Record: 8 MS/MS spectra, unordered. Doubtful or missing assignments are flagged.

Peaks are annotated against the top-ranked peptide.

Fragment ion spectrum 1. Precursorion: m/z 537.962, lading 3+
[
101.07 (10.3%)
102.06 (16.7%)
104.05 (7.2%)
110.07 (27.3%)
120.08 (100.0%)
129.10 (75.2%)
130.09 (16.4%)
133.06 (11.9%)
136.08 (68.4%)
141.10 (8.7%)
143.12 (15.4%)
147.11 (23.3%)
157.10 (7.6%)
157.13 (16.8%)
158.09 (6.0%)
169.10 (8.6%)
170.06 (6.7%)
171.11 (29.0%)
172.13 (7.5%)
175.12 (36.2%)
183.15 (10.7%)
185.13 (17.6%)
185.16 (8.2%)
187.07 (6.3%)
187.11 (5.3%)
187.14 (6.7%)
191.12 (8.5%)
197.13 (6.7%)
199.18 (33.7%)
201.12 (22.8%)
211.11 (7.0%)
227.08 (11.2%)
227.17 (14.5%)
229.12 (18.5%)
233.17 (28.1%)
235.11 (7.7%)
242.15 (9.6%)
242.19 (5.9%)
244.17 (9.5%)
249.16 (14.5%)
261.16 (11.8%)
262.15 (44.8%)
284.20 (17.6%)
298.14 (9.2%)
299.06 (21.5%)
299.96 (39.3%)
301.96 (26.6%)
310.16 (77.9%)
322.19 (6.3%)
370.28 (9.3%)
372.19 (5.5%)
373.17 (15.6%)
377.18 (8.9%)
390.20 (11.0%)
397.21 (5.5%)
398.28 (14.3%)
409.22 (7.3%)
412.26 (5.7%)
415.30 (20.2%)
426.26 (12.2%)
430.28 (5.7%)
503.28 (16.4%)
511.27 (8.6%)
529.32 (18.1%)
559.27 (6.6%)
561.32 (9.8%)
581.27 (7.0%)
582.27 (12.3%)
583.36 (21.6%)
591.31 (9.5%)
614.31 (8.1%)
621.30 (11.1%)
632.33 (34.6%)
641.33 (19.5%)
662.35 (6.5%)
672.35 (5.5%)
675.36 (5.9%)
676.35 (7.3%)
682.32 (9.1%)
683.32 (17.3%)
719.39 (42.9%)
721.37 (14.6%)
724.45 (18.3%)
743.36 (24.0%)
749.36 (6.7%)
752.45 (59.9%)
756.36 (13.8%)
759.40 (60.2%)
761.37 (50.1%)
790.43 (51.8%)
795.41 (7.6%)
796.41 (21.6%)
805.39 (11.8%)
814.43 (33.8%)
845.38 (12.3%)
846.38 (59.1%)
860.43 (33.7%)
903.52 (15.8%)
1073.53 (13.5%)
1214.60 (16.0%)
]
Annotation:
  147.11 y1 +K
  390.20 y3 +QD
  503.28 y4 +L
  632.33 y5 +E
  761.37 y6 +E
  860.43 y7 +V
  1214.60 y8 +K(bio)
  242.19 b2 +KL
  398.28 b4 +GV
  752.45 b5 +K(bio)
  426.26 b6^2+ +V
  129.10 y1-18
  130.09 y1-17
  372.19 y3-18
  373.17 y3-17
  614.31 y5-18
  743.36 y6-18
  141.10 b3-18^2+
  370.28 a4
  724.45 a5
  101.07 immonium Q
  102.06 immonium E
Putative IDs:
- KLGVK(bio)VEELQDK (very likely, 90%)
Theoretical neutral mass: 1610.8702 Da | Taxon: Trypanosoma brucei

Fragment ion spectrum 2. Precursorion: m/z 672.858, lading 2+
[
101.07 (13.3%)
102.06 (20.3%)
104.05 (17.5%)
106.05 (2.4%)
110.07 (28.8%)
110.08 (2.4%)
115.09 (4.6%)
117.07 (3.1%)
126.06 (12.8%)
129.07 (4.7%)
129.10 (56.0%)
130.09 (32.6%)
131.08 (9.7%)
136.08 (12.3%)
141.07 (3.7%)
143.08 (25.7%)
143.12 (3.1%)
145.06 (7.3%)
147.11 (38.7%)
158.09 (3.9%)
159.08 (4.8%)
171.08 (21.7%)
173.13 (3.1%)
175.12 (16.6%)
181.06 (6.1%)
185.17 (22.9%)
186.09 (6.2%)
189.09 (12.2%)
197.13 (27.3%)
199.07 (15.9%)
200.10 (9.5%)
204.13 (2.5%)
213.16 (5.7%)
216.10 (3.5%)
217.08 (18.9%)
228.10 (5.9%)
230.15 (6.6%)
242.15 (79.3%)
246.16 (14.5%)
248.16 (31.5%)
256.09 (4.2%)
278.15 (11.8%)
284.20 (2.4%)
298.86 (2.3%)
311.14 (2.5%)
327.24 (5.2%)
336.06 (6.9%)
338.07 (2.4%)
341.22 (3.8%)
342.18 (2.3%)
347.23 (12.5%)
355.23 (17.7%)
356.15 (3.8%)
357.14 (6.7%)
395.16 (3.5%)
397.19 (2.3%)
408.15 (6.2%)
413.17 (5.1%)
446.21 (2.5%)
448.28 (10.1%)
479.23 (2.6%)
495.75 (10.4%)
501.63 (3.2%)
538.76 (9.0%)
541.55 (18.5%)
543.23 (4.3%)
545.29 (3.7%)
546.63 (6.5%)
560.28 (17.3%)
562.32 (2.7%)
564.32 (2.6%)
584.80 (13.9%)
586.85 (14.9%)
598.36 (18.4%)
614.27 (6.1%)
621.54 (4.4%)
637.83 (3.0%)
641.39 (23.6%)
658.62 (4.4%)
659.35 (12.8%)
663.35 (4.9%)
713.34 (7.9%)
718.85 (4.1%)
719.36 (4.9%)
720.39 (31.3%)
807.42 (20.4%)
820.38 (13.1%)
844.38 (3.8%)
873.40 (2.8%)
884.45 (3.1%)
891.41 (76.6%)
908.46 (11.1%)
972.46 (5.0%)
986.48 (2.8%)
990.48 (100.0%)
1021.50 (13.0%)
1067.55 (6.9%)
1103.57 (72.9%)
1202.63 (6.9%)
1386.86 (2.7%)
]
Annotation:
  147.11 y1 +K
  278.15 y2 +M
  820.38 y6
  891.41 y7 +A
  446.21 y7^2+
  990.48 y8 +V
  495.75 y8^2+
  1103.57 y9 +I
  1202.63 y10 +V
  143.08 b2 +AA
  242.15 b3 +V
  355.23 b4 +I
  129.10 y1-18
  130.09 y1-17
  115.09 a2
  327.24 a4
  158.09 int. AN-28
  185.17 int. VI-28
  186.09 int. AN
  213.16 int. VI
  284.20 int. AVI
  543.23 int. ANH(cam)Y
  104.05 immonium M
  110.07 immonium H
  136.08 immonium Y
Putative IDs:
- AAVIVANH(cam)YAMK (likely, 70%)

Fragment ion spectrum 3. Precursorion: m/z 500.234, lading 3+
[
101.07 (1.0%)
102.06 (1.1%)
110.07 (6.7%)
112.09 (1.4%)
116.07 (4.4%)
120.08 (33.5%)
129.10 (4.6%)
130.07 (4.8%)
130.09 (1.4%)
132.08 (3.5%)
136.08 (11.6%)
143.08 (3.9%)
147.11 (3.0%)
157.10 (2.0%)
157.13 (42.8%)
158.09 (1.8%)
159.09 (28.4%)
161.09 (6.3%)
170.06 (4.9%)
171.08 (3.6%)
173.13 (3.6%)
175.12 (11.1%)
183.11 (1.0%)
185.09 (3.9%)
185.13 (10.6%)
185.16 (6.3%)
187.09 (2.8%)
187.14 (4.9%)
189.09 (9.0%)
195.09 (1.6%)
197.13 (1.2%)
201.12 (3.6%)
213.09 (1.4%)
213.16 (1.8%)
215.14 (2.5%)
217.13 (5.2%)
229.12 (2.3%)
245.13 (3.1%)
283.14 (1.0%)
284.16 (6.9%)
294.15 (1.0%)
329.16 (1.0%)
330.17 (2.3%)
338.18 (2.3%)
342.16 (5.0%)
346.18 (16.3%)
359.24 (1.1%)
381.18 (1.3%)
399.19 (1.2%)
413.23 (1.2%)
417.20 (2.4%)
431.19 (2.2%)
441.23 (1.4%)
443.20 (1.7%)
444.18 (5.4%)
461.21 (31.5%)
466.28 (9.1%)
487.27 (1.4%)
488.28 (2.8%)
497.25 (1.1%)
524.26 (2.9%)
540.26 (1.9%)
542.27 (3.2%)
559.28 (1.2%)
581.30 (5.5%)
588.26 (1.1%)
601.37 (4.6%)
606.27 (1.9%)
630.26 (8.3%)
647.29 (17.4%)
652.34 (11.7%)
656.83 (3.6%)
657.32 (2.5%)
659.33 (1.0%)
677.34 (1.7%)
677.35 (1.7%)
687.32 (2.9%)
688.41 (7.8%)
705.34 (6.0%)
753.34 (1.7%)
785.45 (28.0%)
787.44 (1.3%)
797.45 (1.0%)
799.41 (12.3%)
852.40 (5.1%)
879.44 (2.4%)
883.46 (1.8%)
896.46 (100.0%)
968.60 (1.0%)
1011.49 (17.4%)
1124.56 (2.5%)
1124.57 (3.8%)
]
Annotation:
  175.12 y1 +R
  346.18 y3 +GN
  461.21 y4 +N(deam)
  647.29 y5 +W
  342.16 b3 +FGH
  441.23 b4 +V
  542.27 b5 +T
  705.34 b6 +Y
  852.40 b7 +F
  158.09 y1-17
  329.16 y3-17
  443.20 y4-18
  444.18 y4-17
  630.26 y5-17
  187.09 b2-18
  524.26 b5-18
  687.32 b6-18
  413.23 a4
  677.34 a6
  338.18 int. HVT
  110.07 immonium H
  112.09 immonium R-17
  120.08 immonium F
  136.08 immonium Y
  159.09 immonium W
Putative IDs:
- FGHVTYFWN(deam)GNR (near certain, 99%)
Theoretical neutral mass: 1497.6789 Da | Taxon: Trypanosoma brucei

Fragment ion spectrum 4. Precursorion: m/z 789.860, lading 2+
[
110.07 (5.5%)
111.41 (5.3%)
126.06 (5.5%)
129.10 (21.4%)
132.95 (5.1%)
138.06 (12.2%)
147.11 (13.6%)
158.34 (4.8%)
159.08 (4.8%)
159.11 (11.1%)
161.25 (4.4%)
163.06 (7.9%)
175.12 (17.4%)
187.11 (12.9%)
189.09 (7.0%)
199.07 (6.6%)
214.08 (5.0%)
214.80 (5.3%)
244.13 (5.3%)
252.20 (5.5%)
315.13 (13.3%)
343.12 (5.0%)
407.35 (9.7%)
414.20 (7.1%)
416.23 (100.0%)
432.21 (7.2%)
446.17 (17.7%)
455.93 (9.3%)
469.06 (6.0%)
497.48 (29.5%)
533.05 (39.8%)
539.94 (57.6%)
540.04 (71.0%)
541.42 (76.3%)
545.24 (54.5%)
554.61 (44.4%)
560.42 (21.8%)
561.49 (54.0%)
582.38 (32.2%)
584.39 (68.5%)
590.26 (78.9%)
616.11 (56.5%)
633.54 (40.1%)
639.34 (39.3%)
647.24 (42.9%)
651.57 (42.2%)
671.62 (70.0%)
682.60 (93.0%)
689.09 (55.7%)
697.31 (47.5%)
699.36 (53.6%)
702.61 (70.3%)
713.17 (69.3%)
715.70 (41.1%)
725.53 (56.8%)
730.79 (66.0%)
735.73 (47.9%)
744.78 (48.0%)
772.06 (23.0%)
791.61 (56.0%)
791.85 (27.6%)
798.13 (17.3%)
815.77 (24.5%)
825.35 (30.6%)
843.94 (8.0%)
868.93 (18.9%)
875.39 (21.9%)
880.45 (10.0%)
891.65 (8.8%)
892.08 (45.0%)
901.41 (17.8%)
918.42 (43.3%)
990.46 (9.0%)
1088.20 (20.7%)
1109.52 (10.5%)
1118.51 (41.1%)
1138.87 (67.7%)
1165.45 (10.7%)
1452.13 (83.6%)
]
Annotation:
  175.12 y1 +R
  416.23 y4 +GPS
  918.42 y9
  1118.51 y11 +EA
  187.11 b2 +VS
  244.13 b3 +G
  901.41 y9-17
  159.11 a2
Putative IDs:
- VSGSEEAQSATDGPSR picked at isotope +1 (likely, 75%)

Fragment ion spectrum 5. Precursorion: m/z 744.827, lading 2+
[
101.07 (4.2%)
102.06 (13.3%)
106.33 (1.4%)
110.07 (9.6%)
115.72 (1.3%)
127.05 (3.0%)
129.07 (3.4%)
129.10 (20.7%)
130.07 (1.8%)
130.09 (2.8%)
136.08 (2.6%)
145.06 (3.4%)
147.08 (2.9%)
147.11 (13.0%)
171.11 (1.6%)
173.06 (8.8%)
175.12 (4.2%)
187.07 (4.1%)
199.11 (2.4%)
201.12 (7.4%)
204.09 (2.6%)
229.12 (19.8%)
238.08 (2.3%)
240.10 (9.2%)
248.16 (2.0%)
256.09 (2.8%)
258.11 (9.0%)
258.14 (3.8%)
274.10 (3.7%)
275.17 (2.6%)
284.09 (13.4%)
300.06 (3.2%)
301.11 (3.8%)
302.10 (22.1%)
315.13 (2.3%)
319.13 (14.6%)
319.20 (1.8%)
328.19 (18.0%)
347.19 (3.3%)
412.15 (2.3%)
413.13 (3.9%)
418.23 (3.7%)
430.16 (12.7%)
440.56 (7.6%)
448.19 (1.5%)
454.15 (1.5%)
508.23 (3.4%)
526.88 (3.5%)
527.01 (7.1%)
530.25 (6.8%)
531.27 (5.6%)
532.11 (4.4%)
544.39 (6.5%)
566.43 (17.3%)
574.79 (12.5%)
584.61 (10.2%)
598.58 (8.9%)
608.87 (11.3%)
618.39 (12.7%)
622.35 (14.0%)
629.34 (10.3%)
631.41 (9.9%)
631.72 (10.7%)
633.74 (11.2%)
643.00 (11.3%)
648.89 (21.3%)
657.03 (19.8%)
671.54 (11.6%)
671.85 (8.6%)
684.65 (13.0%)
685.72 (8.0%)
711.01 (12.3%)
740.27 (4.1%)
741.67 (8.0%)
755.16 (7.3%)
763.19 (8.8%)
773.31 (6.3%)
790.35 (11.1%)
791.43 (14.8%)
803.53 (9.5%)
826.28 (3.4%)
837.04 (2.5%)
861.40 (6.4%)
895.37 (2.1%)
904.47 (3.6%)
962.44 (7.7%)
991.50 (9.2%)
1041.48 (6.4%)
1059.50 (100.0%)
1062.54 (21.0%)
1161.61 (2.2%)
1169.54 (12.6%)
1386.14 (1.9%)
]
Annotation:
  147.11 y1 +K
  347.19 y3 +AE
  418.23 y4 +A
  790.35 y7 +NEE
  861.40 y8 +A
  962.44 y9 +T
  1059.50 y10 +P
  530.25 y10^2+
  173.06 b2 +N(deam)G
  302.10 b3 +E
  430.16 b4 +Q
  129.10 y1-18
  130.09 y1-17
  258.14 y2-18
  1041.48 y10-18
  1169.54 y11-18
  284.09 b3-18
  412.15 b4-18
  413.13 b4-17
  145.06 a2
  274.10 a3
  315.13 int. GEQ
  101.07 immonium Q
  102.06 immonium E
Putative IDs:
- N(deam)GEQPTANEEAAEK (near certain, 98%)
Theoretical neutral mass: 1487.6376 Da | Taxon: Trypanosoma brucei

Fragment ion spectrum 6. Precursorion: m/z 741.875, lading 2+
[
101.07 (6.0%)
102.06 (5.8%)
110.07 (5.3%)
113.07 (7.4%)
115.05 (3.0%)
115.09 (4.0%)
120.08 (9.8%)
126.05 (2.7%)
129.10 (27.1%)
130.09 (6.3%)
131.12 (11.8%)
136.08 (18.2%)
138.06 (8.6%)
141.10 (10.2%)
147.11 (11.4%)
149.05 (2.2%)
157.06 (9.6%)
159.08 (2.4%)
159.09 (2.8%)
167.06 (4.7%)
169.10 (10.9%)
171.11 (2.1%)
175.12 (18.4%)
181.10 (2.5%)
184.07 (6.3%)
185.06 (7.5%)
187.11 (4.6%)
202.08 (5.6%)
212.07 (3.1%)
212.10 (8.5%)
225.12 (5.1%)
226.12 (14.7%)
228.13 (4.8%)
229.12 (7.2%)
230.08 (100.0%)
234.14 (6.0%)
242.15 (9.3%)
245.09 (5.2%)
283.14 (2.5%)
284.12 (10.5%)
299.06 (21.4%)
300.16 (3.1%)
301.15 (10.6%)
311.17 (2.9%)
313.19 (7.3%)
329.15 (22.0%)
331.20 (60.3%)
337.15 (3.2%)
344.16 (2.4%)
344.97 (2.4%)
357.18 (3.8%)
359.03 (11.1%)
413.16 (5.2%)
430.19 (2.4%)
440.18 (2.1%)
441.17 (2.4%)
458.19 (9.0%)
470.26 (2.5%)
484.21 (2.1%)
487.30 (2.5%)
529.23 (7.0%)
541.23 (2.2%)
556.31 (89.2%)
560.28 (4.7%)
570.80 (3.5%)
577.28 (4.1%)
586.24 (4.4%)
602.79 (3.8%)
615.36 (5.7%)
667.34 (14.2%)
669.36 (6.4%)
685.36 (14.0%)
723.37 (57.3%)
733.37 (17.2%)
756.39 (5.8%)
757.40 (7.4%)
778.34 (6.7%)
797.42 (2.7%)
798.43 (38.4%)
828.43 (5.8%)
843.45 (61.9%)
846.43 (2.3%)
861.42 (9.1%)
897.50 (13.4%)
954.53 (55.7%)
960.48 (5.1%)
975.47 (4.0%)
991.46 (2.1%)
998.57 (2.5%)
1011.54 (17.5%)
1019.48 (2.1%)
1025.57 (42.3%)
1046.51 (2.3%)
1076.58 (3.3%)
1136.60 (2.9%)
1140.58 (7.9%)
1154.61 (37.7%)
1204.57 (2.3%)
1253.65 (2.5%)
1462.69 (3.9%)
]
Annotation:
  147.11 y1 +K
  234.14 y2 +S
  331.20 y3 +P
  556.31 y5 +PQ
  685.36 y6 +E
  798.43 y7 +L
  897.50 y8 +V
  954.53 y9 +G
  1025.57 y10 +A
  1154.61 y11 +E
  230.08 b2 +NN(deam)
  329.15 b3 +V
  458.19 b4 +E
  529.23 b5 +A
  586.24 b6 +G
  129.10 y1-18
  130.09 y1-17
  313.19 y3-18
  667.34 y6-18
  1136.60 y11-18
  212.07 b2-18
  440.18 b4-18
  441.17 b4-17
  202.08 a2
  301.15 a3
  430.19 a4
  733.37 p-17^2+
  226.12 int. PQ
  228.13 int. AGV
  229.12 int. VE
  300.16 int. VEA
  357.18 int. VEAG
  101.07 immonium Q
  102.06 immonium E
Putative IDs:
- NN(deam)VEAGVLEPQPSK (likely, 75%)
- N(deam)NVEAGVLEPQPSK (long shot, 25%)
Localization is not certain.
Taxon: Trypanosoma brucei

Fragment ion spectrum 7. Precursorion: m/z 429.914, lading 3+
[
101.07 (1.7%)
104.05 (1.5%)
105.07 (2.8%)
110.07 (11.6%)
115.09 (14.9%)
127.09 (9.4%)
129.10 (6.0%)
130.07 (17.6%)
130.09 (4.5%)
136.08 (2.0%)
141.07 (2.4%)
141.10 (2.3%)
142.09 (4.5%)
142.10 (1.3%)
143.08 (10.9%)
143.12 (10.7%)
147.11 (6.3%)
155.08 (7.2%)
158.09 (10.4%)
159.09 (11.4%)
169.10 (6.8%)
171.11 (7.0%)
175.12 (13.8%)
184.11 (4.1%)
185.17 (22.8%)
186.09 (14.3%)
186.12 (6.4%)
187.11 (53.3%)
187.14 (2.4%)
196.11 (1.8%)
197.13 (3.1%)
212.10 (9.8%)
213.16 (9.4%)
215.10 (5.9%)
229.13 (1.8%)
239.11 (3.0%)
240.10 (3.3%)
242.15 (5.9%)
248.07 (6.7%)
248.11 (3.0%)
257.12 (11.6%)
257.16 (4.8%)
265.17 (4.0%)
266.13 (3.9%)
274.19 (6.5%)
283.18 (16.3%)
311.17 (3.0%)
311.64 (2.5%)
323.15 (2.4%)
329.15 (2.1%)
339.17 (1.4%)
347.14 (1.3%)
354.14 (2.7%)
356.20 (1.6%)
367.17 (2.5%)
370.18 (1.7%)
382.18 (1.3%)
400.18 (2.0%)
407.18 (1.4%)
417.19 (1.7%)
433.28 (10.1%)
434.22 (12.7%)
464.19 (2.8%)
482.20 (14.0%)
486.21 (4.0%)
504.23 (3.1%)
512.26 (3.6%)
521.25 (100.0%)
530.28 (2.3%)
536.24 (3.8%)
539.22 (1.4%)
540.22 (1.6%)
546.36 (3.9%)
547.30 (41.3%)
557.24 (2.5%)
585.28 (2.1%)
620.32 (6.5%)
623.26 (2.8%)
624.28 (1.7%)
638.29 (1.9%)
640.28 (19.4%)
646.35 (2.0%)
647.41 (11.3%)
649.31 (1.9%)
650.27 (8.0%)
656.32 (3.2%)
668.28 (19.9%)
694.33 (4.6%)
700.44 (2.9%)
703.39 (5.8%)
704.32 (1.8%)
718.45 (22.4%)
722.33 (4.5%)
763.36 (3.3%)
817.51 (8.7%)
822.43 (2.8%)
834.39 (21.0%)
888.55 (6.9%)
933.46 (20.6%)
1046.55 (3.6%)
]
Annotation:
  147.11 y1 +K
  433.28 y3 +K(cam)T
  546.36 y4 +I
  647.41 y5 +T
  718.45 y6 +A
  817.51 y7 +V
  888.55 y8 +A
  215.10 b2 +DV
  329.15 b3 +N
  400.18 b4 +A
  129.10 y1-18
  130.09 y1-17
  700.44 y6-18
  187.11 a2
Putative IDs:
- DVNAAVATIK(cam)TK (likely, 75%)

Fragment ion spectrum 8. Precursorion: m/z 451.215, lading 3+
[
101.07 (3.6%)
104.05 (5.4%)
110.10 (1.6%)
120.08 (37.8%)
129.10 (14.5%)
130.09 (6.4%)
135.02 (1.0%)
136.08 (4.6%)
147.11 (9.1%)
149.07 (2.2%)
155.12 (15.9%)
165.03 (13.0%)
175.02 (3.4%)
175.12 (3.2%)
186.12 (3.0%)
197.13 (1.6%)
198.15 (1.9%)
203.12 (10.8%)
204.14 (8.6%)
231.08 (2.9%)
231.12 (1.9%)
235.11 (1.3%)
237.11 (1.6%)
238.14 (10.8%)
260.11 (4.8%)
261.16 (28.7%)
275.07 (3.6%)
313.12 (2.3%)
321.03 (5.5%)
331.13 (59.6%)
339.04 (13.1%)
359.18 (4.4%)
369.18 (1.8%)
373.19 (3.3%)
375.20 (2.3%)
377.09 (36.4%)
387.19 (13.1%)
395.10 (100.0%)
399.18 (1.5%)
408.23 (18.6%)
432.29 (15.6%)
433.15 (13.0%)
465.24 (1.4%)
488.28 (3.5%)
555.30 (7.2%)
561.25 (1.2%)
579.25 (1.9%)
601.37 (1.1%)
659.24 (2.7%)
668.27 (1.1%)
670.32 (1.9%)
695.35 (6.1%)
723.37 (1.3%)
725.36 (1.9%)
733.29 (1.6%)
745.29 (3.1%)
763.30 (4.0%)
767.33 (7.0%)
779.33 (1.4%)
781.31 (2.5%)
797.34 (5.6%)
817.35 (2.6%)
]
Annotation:
  147.11 y1 +K
  204.14 y2 +G
  261.16 y3 +G
  408.23 y4 +F
  555.30 y5 +F
  781.31 y7 +SD(al)
  231.12 b2 +VM
  359.18 b3 +Q
  797.34 b7
  129.10 y1-18
  130.09 y1-17
  186.12 y2-18
  763.30 y7-18
  779.33 b7-18
  203.12 a2
  373.19 int. MQL
  101.07 immonium Q
  104.05 immonium M
  120.08 immonium F
Putative IDs:
- VMQLVSDFFGGK with an aluminium ion in place of three protons (+23.958 Da) (unlocalised) (very likely, 90%)

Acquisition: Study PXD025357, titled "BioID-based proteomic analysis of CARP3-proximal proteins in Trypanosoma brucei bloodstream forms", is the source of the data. Material from Trypanosoma brucei was analysed. The enzyme used for digestion was trypsin. MS used: Q Exactive. The peak lists were processed by MaxQuant, which moves fragments of known charge to their 1+ m/z.